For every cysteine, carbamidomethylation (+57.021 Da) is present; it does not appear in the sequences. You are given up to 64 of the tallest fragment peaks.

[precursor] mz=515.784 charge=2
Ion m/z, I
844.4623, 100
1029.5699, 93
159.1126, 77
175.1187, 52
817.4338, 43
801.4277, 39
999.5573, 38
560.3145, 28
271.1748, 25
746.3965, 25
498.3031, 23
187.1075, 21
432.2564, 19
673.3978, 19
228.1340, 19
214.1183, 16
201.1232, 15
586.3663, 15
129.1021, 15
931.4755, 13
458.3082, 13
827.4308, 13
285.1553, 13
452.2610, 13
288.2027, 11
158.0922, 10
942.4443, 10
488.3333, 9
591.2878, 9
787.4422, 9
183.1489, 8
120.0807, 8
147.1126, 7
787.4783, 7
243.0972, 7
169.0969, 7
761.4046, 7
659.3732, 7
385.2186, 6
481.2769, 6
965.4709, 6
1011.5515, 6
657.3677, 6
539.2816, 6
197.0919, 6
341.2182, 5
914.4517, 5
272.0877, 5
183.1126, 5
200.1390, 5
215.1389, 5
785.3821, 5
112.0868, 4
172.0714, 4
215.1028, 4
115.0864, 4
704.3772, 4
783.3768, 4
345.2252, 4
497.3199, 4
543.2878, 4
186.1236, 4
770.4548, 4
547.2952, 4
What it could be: {"SVGNLQSGLR": "99%"}
Elemental formula: C42H75N15O15
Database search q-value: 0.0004
Order taken from the database: S1-V2
Fragment assignments: 175.1187: y1, 288.2027: y2, 345.2252: y3, 432.2564: y4, 560.3145: y5, 673.3978: y6, 787.4422: y7, 844.4623: y8, 187.1075: b2, 158.0922: y1-NH3, 271.1748: y2-NH3, 543.2878: y5-NH3, 385.2186: y7-H2O++, 827.4308: y8-NH3, 169.0969: b2-H2O, 159.1126: a2, 172.0714: int GN, 200.1390: int NL-CO, 228.1340: int NL, 285.1553: int GNL, 112.0868: immonium R-NH3

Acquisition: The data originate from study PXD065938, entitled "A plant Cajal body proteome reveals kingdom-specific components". Sample species: Nicotiana benthamiana. Conditions of this sample: material: leaf nuclear fractions and isolated Cajal bodies; extract: fluorescence-activated sorted nuclei and particles, crosslink reversed; method: label-free, Orbitrap Exploris 480, top20 HCD; pooled peak list. The digest was prepared with trypsin. The software merged each recognised isotope cluster into one peak at charge 1.